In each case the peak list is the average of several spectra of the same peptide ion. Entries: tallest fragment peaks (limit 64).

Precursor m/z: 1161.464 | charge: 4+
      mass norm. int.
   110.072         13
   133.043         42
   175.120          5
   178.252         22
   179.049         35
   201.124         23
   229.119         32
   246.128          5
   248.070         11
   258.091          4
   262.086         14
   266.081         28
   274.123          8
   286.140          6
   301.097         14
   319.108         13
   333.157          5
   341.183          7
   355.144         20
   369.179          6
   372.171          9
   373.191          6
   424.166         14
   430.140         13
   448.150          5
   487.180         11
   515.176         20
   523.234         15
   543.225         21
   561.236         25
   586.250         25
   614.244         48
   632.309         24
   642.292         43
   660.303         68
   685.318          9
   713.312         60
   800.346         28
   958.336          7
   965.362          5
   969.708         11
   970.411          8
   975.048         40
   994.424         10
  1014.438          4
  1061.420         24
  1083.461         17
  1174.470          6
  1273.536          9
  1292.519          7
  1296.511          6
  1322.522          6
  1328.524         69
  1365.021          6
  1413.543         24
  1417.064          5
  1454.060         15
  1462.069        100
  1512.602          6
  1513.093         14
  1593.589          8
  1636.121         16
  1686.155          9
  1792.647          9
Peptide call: VEGTC[Carbamidomethyl]LPPC[Carbamidomethyl]C[Carbamidomethyl]VVSC[Carbamidomethyl]TPPTC[Carbamidomethyl]C[Carbamidomethyl]QLHHAEASC[Carbamidomethyl]C[Carbamidomethyl]RPSYC[Carbamidomethyl]GQSC[Carbamidomethyl]
How sure: 90%
Could also be: none in contention
Matched intensity: 72%
Bonds covered: 16 of 38
From protein: Keratin-associated protein 1-3 (KRTAP1-3, Q8IUG1)
Protein's organism: Homo sapiens
Ions assigned: y1 179.05 | y2 266.08 | y8 958.34 | y15 1792.65 | y16²⁺ 965.36 | y22²⁺ 1365.02 | y23²⁺ 1413.54 | y24²⁺ 1462.07 | y24³⁺ 975.05 | y25²⁺ 1512.60 | y27²⁺ 1636.12 | y33³⁺ 1328.52 | b2 229.12 | b3 286.14 | b6 660.30 | b9 1014.44 | b10 1174.47 | b11 1273.54 | y2-H2O 248.07 | b4-H2O 369.18 | b6-H2O 642.29 | a2 201.12 | a6 632.31 | int C[Carbamidomethyl]L-CO 246.13 | int PC[Carbamidomethyl] 258.09 | int TC[Carbamidomethyl] 262.09 | int C[Carbamidomethyl]L 274.12 | int GTC[Carbamidomethyl]-H2O 301.10 | int GTC[Carbamidomethyl] 319.11 | int PPC[Carbamidomethyl] 355.14 | int EGTC[Carbamidomethyl] 448.15 | int PPC[Carbamidomethyl]C[Carbamidomethyl] 515.18 | int PPC[Carbamidomethyl]C[Carbamidomethyl]V 614.24 | int PPC[Carbamidomethyl]C[Carbamidomethyl]VV 713.31 | H immonium 110.07 | C(cam) immonium 133.04 | y25²⁺ M+1 1513.09

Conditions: The sample is from Homo sapiens. The technique used to fragment the peptides was HCD.